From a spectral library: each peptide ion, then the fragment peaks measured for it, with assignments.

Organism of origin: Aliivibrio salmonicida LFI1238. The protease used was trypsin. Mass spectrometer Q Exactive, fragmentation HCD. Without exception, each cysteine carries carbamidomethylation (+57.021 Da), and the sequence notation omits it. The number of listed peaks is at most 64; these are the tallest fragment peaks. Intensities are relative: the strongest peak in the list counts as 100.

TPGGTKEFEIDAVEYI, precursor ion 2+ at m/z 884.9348
	129.10=16
	132.10=26 [y1]
	136.08=100 [Imm-Y]
	143.12=11
	147.11=8
	155.08=5 [int PG]
	159.08=6 [int GT]
	171.11=23 [a2]
	173.13=5
	175.12=12
	183.11=6
	187.07=14 [int DA]
	197.13=7
	199.11=11 [b2]
	199.18=5
	200.14=6
	201.12=12 [int ID-CO]
	215.14=8 [int EI-CO]
	217.08=5
	227.18=5
	228.13=5 [a3]
	229.12=26 [int ID]
	243.13=6 [int EI]
	247.11=16
	249.12=6 [int EF-CO]
	249.16=10
	258.14=5 [int KE]
	265.12=25 [int EY-CO]
	275.10=9 [int EY-H2O]
	277.12=12 [int EF]
	286.14=12 [int DAV]
	293.11=15 [int EY]
	295.17=63 [y2]
	300.15=13 [int IDA]
	406.20=7 [y3-H2O]
	415.18=5 [int DAVE]
	474.23=8 [b9^2+]
	530.77=8 [b10^2+]
	537.76=6
	542.29=5 [b6]
	567.26=14
	579.28=9 [b11-H2O^2+]
	588.28=38 [b11^2+]
	600.80=5
	601.29=5
	609.81=12
	610.31=12
	614.80=13 [b12-H2O^2+]
	623.80=48 [b12^2+]
	671.34=6 [b7]
	673.33=7 [b13^2+]
	818.40=8 [b8]
	846.39=7
	947.45=20 [b9]
	999.54=7
	1048.50=5
	1060.53=14 [b10]
	1074.52=6
	1133.51=12
	1175.56=12 [b11]
	1228.59=6 [b12-H2O]
	1246.60=23 [b12]
	1345.66=9 [b13]
	1474.70=9 [b14]
Match confidence: near certain, 99%

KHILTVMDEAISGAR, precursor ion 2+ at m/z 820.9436
	129.10=33
	136.08=3
	138.07=5
	147.11=3
	158.09=3 [y1-NH3]
	166.06=3
	173.09=4 [int EA-CO]
	173.13=4
	175.12=17 [y1]
	178.13=7
	197.16=6
	201.09=10 [int EA]
	221.14=4
	223.16=43 [int HI-CO]
	227.10=4
	231.12=100
	243.13=4
	248.15=9 [b2-H2O]
	249.13=10 [b2-NH3]
	251.15=43 [int HI]
	265.12=6
	266.16=44 [b2]
	279.14=22
	293.11=5
	314.17=4 [int EAI]
	346.14=4 [int VMD]
	346.22=17
	351.25=4 [a3]
	361.23=24 [b3-H2O]
	362.22=5 [b3-NH3]
	364.15=8
	364.23=8 [int HIL]
	373.18=4 [y4-NH3]
	379.24=40 [b3]
	390.21=7 [y4]
	392.23=7
	447.27=4
	464.34=4 [a4]
	474.32=5 [b4-H2O]
	492.33=15 [b4]
	503.29=3 [y5]
	546.34=3
	574.33=12 [y6]
	593.38=5 [b5]
	598.81=3
	599.31=9
	674.43=6 [b6-H2O]
	692.44=5 [b6]
	703.37=28 [y7]
	706.39=3
	745.39=4
	756.89=19 [y14^2+]
	811.94=4 [precursor-H2O^2+]
	812.44=6 [precursor-H2O^2+ M+1]
	818.40=12 [y8]
	928.95=3
	949.44=36 [y9]
	1048.51=25 [y10]
	1149.56=54 [y11]
	1196.61=6
	1197.61=13
	1244.63=5 [y12-H2O]
	1262.64=71 [y12]
	1375.72=47 [y13]
Match confidence: near certain, 99%

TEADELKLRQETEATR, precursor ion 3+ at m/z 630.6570
	130.09=5
	131.12=16
	140.07=16
	141.07=4
	147.11=8
	157.13=5
	159.08=5 [int AD-CO]
	168.07=12
	170.04=4
	175.12=12 [y1]
	185.09=12
	187.07=8 [int AD]
	203.10=73 [a2]
	208.10=4
	213.09=5 [b2-H2O]
	214.15=15
	218.15=21
	225.12=15
	226.08=3
	231.10=51 [b2]
	242.15=35
	243.11=5
	245.08=5 [int DE]
	284.12=3 [b3-H2O]
	302.13=6 [b3]
	316.11=8 [int EAD]
	329.18=5
	347.20=7 [y3]
	356.19=9
	417.16=3 [b4]
	446.26=8
	495.75=7 [y8^2+]
	530.28=6 [y13^3+]
	545.33=6
	552.29=13 [y9^2+]
	553.96=17 [y14^3+]
	564.29=4
	564.79=6
	577.29=6 [y5]
	590.97=9
	596.97=5 [y15^3+]
	612.98=4
	616.34=24 [y10^2+]
	624.65=6 [precursor-H2O^3+]
	624.99=8 [precursor-NH3^3+]
	672.88=26 [y11^2+]
	674.37=5
	728.40=4 [y12-H2O^2+]
	728.90=5 [y12-NH3^2+]
	737.40=36 [y12^2+]
	775.42=4
	786.41=4 [y13-NH3^2+]
	794.92=36 [y13^2+]
	821.43=4 [y14-H2O^2+]
	821.93=11 [y14-NH3^2+]
	830.44=100 [y14^2+]
	834.38=5
	885.95=3 [y15-H2O^2+]
	894.96=11 [y15^2+]
	903.48=8
	1000.50=3
	1017.52=31
	1128.56=3
	1129.55=4
Match confidence: near certain, 99%